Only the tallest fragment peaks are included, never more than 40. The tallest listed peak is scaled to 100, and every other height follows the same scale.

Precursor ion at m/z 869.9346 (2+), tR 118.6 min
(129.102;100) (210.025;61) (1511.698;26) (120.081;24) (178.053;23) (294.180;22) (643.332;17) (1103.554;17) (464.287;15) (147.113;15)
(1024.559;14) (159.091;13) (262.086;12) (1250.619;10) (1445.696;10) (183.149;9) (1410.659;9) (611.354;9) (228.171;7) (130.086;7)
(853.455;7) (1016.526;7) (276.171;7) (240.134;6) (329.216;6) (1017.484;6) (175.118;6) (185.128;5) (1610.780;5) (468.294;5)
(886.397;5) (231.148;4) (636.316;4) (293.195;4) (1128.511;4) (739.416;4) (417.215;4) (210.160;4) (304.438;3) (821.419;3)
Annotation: 129.102 y1-H2O, 1511.698 y12, 120.081 imm F, 294.180 y2, 1103.554 y9, 464.287 y4, 147.113 y1, 262.086 internal-TC(+57.02), 1250.619 y10, 1445.696 b12, 1410.659 y11, 611.354 y5, 228.171 b2, 130.086 y1-NH3, 853.455 y7, 1016.526 y8, 276.171 y2-H2O, 329.216 b3, 1610.780 y13, 636.316 b5, 1128.511 b9, 739.416 y6, 210.160 b2-H2O
Top hit: KVTC(+57.02)FSYNQFGLFK (confidence 99%)
PTMs: carbamidomethylation on C4
Intensity explained: 64%
Bond coverage: 12 of 13
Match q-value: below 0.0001
Source protein: Uncharacterized protein (LtaPh_0704600, A0A640K9I7)
Taxon: Leishmania tarentolae
Observed mass: 1737.855 Da
Stretches of unproven order: G11-L12

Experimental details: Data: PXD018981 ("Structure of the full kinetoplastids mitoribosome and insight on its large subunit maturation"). Organisms in this study: Leishmania tarentolae and Trypanosoma cruzi cruzi. The digest was prepared with trypsin. Acquisition was done on Q Exactive.